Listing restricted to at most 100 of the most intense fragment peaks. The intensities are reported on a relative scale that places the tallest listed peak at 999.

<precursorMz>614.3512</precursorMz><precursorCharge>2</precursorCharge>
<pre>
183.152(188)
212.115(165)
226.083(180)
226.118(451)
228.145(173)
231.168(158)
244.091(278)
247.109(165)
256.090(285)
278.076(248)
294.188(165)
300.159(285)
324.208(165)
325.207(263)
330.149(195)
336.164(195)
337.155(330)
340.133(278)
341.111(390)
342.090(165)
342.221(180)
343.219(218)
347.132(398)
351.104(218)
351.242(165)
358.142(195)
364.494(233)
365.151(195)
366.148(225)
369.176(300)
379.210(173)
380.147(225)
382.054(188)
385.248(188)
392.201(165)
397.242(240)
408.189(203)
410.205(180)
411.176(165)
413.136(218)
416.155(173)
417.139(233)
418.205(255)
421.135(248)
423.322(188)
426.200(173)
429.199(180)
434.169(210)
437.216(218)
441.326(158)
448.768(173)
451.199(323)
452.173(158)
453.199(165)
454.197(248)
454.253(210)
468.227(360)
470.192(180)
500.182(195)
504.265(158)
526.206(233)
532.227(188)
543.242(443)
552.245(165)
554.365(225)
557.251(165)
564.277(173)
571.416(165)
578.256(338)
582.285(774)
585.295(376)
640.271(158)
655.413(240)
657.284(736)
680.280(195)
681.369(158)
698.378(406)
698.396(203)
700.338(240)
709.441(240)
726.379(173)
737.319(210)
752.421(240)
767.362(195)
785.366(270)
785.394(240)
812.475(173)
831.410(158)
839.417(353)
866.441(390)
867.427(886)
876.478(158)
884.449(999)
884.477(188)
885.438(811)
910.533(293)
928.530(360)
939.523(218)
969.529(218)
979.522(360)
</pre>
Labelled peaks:
* 231.168 = y2 +VL
* 571.416 = y5 +KVL
* 928.530 = y8 +NEN
* 300.159 = b3 +DAL
* 543.242 = b5 +NE
* 657.284 = b6 +N
* 785.366 = b7 +K
* 884.449 = b8 +V
* 910.533 = y8-H2O
* 526.206 = b5-NH3
* 767.362 = b7-H2O
* 866.441 = b8-H2O
* 867.427 = b8-NH3
* 979.522 = b9-H2O
Top candidate: DALNENKVLVL
Estimated confidence: very high
Mods: none
Formula: C54H94N14O18
Theoretical neutral mass: 1226.6871 Da
Error: +0.6 ppm
Explained intensity: 22%
Cleavages seen: 6 of 10
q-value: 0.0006

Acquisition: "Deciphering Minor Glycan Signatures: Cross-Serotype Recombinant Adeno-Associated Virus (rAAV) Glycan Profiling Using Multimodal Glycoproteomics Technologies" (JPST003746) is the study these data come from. The sample: organism: adeno-associated virus (recombinant vector); strain: AAV serotype 5; material: purified recombinant AAV vector preparation. The peptides result from digestion with Asp-N. Instrument for these spectra: timsTOF fleX MALDI-2.